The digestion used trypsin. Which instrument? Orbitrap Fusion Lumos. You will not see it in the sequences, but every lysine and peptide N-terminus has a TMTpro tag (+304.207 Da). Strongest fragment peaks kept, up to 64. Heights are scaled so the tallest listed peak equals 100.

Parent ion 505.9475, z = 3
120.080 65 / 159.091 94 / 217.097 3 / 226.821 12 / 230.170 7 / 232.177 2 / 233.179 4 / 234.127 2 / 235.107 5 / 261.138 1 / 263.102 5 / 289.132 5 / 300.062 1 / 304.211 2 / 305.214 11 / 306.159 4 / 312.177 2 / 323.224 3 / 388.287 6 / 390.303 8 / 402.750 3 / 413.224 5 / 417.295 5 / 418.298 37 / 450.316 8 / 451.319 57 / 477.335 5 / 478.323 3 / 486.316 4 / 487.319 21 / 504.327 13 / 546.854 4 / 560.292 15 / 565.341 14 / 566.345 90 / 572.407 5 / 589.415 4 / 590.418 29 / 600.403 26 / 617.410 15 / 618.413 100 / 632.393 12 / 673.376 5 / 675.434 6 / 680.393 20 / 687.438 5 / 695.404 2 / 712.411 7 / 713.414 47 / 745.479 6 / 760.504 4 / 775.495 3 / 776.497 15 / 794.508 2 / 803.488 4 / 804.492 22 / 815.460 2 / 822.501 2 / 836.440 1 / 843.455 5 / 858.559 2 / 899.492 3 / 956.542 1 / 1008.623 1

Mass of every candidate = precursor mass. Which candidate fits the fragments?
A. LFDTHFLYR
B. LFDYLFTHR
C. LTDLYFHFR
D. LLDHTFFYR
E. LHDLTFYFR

LFDYLFTHR, choice B.

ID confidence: 0.99
Interpreted peaks: 120.080 (imm(F)), 418.298 (b1), 680.393 (b3), 560.292 (y4), 305.214 (whole tag), 390.303 (a1), 673.376 (y5), 413.224 (y3), 843.455 (b4), 815.460 (a4), 312.177 (y2), 836.440 (y6), 956.542 (b5)